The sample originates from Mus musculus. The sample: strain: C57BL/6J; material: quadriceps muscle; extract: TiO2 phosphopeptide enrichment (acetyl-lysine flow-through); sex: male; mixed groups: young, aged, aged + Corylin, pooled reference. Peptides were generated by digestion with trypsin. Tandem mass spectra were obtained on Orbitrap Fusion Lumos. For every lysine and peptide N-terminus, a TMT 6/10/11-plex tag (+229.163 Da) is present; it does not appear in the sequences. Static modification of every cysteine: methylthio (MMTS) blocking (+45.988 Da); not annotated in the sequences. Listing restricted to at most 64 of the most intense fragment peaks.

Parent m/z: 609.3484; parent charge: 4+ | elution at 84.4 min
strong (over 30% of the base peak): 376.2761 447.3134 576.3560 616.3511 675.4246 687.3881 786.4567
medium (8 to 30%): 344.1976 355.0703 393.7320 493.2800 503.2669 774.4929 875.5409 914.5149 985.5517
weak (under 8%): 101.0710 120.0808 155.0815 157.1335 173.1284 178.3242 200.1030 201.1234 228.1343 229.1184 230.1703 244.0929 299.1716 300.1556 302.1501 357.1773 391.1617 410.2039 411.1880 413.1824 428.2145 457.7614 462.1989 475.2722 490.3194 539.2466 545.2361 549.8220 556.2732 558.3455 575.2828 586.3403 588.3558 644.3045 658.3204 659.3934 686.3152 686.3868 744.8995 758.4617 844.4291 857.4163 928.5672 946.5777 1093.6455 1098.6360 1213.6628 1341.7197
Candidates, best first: {"SGELAVQALDQFATVVEAK": 0.99}
Chemical formula: C103[13C]8H182N24[15N]2O34
Error: +5.1 ppm
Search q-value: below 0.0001
Protein's organism: Mus musculus
Precursor neutral mass: 2433.364 Da
Fragment matches: 376.2761 is y1, 447.3134 is y2, 576.3560 is y3, 675.4246 is y4, 774.4929 is y5, 875.5409 is y6, 946.5777 is y7, 1093.6455 is y8, 503.2669 is b3, 616.3511 is b4, 687.3881 is b5, 786.4567 is b6, 914.5149 is b7, 985.5517 is b8, 1098.6360 is b9, 1213.6628 is b10, 1341.7197 is b11, 558.3455 is y3-H2O, 928.5672 is y7-H2O, 475.2722 is a3, 588.3558 is a4, 659.3934 is a5, 758.4617 is a6, 173.1284 is int TV-CO, 200.1030 is int QA, 201.1234 is int TV, 228.1343 is int VQ, 229.1184 is int LD, 244.0929 is int DQ, 299.1716 is int AVQ, 300.1556 is int GEL, 357.1773 is int LDQ, 391.1617 is int DQF, 428.2145 is int QALD, 462.1989 is int DQFA, 101.0710 is Imm-Q, 120.0808 is Imm-F, 230.1703 is tag ion